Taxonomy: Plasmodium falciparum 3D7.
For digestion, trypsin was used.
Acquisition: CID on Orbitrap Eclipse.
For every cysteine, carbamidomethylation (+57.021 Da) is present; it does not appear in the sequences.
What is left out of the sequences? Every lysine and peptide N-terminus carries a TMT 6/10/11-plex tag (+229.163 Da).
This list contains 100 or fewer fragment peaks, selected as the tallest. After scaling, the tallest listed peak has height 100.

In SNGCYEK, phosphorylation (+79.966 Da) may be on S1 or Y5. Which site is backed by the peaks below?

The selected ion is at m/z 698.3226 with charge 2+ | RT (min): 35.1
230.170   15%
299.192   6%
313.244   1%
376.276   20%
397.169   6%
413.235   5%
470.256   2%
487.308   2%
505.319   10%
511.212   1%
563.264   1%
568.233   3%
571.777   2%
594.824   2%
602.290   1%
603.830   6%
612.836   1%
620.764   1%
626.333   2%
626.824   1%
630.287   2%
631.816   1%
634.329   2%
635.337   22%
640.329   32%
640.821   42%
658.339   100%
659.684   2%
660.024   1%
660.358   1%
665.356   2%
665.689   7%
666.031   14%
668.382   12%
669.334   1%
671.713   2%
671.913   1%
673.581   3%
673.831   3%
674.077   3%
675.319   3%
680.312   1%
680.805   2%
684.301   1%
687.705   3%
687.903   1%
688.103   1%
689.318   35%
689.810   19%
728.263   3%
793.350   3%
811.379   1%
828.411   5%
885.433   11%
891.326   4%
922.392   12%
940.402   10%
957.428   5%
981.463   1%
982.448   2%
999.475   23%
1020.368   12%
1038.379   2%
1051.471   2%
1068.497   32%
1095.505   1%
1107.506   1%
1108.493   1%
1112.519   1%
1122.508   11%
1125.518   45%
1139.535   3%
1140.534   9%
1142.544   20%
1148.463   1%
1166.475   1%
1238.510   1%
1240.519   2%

For y3 at 668.382, y5 at 885.433 and y6 at 999.475, S1 gives a match and placement on Y5 gives none. S1 bears the modification, and the peptide is S(ph)NGCYEK.

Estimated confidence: confident
Fragment assignments: 689.318 p-H2O++; 999.475 y6; 376.276 y1; 689.810 p-NH3++; 230.170 whole tag; 922.392 b6-H3PO4; 1020.368 b6; 668.382 y3; 885.433 y5; 505.319 y2; 397.169 b1; 828.411 y4; 413.235 b2-H3PO4; 891.326 b5; 728.263 b4; 793.350 b5-H3PO4; 568.233 b3; 982.448 y6-NH3; 630.287 b4-H3PO4; 487.308 y2-H2O; 470.256 b3-H3PO4; 511.212 b2; 981.463 y6-H2O; 811.379 y4-NH3